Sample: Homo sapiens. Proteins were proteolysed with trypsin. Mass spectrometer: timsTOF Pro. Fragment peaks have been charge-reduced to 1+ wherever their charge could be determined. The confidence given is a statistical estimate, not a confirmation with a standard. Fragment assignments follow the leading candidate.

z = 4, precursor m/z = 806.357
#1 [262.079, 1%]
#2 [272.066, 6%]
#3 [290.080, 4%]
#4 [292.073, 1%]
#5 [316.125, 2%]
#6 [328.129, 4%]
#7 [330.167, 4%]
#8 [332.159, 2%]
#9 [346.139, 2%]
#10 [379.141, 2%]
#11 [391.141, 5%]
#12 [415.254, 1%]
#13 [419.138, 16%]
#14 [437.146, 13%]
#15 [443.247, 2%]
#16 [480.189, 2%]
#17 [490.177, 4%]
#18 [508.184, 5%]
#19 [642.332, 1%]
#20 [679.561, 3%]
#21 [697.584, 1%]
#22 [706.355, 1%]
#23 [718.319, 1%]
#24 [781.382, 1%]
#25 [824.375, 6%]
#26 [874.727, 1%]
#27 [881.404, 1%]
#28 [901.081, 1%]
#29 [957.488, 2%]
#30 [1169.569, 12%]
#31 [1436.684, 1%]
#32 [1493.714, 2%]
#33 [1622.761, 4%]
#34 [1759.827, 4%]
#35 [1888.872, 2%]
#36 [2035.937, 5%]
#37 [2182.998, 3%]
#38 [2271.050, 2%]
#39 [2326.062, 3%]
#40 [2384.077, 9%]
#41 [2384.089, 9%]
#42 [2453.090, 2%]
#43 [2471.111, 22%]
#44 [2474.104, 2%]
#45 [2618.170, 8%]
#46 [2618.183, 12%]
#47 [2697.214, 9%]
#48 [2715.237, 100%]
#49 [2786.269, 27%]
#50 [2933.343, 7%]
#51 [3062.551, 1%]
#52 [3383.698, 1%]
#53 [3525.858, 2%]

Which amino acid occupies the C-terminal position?
It is arginine (R).

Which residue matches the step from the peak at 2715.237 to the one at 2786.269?
The residue matching the gap of 71.032 is alanine (A), residue mass 71.037.

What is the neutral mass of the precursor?
Taking the proton mass 1.00728 off the m/z and then multiplying by 4 gives 3221.399 Da.

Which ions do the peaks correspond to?
272.066 [b_2-H2O], 290.080 [b_2], 332.159 [internal PFS], 379.141 [internal C[Carbamidomethyl]FA], 419.138 [b_3-H2O], 437.146 [b_3], 480.189 [a_4], 490.177 [b_4-H2O], 508.184 [b_4], 718.319 [b_19+++], 781.382 [y_6], 824.375 [y_21+++], 1436.684 [y_11], 1493.714 [y_12], 1622.761 [y_13], 1759.827 [y_14], 1888.872 [y_15], 2035.937 [y_16], 2182.998 [y_17], 2384.077 [y_20], 2453.090 [y_21-H2O], 2471.111 [y_21], 2618.170 [y_22], 2697.214 [y_23-H2O], 2715.237 [y_23], 2786.269 [y_24], 2933.343 [y_25]

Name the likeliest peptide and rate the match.
  EC[Carbamidomethyl]FAPFSGGSFFEHEGRPLC[Carbamidomethyl]ENHFHAR [99%]

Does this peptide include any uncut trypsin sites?
Missed sites: 0.